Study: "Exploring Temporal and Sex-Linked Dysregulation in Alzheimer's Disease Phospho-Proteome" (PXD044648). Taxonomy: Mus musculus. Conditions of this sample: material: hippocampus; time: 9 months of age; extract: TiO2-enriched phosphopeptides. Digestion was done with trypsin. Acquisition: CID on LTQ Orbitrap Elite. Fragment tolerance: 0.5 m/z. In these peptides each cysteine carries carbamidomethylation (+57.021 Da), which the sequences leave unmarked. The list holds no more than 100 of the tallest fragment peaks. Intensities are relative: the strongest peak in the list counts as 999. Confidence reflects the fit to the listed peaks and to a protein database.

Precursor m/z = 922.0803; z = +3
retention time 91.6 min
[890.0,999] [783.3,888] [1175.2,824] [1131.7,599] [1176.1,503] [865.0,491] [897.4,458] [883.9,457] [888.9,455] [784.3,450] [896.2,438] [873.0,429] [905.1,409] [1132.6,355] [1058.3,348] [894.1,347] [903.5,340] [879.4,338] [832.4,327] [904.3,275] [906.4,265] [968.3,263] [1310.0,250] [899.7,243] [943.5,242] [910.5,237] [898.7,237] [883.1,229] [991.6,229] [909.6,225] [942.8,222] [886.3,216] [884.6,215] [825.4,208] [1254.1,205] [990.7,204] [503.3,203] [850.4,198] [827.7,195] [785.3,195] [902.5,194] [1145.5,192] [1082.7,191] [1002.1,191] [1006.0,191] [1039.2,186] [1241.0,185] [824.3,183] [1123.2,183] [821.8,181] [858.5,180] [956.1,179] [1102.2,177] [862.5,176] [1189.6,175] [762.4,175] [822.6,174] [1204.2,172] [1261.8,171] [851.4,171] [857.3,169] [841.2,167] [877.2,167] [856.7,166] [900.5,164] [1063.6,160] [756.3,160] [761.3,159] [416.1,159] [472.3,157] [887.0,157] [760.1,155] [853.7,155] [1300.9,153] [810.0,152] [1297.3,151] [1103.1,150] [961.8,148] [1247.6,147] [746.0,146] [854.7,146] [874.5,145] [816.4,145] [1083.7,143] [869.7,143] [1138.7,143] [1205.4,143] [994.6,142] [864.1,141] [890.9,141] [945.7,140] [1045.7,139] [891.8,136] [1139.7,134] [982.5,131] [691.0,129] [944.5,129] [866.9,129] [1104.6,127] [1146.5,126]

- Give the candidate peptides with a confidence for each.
  [Acetyl]-MELSPRS[Phospho]PPEMLESDCPSPLELK (prob. 0.95)

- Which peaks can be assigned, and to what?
  416.1: b3; 503.3: b4; 746.0: b12++; 756.3: b6; 761.3: b13-H3PO4++; 783.3: y7; 784.3: y7 M+1; 824.3: y14++; 853.7: b14++; 862.5: b15-H3PO4++; 873.0: y15++; 943.5: y8; 944.5: y8 M+1; 1058.3: y9; 1131.7: y19++; 1145.5: y10; 1146.5: y10 M+1; 1175.2: y20++; 1204.2: b21-H3PO4++

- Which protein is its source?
  Dual specificity calcium/calmodulin-dependent 3',5'-cyclic nucleotide phosphodiesterase 1B (Pde1b, Q01065), residues 1 to 23.